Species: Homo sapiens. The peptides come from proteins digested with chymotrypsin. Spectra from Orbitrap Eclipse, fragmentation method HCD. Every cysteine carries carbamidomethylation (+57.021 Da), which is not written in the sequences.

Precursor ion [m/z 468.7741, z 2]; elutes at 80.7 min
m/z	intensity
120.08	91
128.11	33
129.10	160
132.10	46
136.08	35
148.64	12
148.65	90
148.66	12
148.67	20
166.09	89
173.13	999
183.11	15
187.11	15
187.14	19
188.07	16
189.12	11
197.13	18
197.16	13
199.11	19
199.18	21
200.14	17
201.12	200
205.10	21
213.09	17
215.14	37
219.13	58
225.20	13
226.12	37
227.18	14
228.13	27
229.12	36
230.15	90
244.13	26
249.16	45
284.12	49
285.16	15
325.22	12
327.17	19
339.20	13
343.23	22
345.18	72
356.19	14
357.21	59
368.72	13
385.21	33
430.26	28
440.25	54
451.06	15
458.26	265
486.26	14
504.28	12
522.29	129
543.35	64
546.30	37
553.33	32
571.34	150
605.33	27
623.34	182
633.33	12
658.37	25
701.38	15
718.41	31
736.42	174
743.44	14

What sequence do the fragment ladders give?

The precursor, m/z 468.7741 with charge state 2+, has neutral mass 935.534 Da.

y ladder, read from the C-terminal end, beginning with water plus a proton (19.018):
y1 166.09: +147.07 = F
y? 522.29: +356.20 = an open gap
y? 623.34: +101.05 = T
y? 736.42: +113.08 = L/I
Difference between MH+ and the last y ion: 200.12 = possibly L/I + S, or T + V (order not shown)

b ladder as read from the N-terminus, with a proton (1.007) as the base:
b2 201.12: +200.11 = possibly L/I + S, or T + V (order not shown)
b? 543.35: +342.23 = an open gap
b? 658.37: +115.02 = D
Last b ion to MH+ minus water: 260.16 = possibly F + L/I (order not shown)

Joining the ladders at b 543.35 and y 522.29: 128.09 = K
Joining the ladders at b 658.37 and y 166.09: 113.09 = L/I

Partial sequence: [gap 200.11]LTKDLF. Read L as L or I.

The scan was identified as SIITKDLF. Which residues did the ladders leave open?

The gap of 200.11 is SI, calculated 200.116.
The peptide's calculated mass is 935.533 Da.

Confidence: confident, 98%
Peak labels: imm(F) (120.08), y1 (166.09), a2 (173.13), b2-H2O (183.11), int(IT-CO) (187.14), int(IT-H2O) (197.13), int(II-CO) (199.18), b2 (201.12), int(IT) (215.14), int(II) (227.18), int(DL) (229.12), int(TK) (230.15), int(KD) (244.13), int(ITK-H2O) (325.22), int(TKD-H2O) (327.17), int(ITK) (343.23), int(TKD) (345.18), int(KDL) (357.21), y6^2 (368.72), int(ITKD) (458.26), y4-H2O (504.28), y4 (522.29), b5 (543.35), y5-H2O (605.33), y5 (623.34), b6 (658.37), y6-H2O (718.41), y6 (736.42)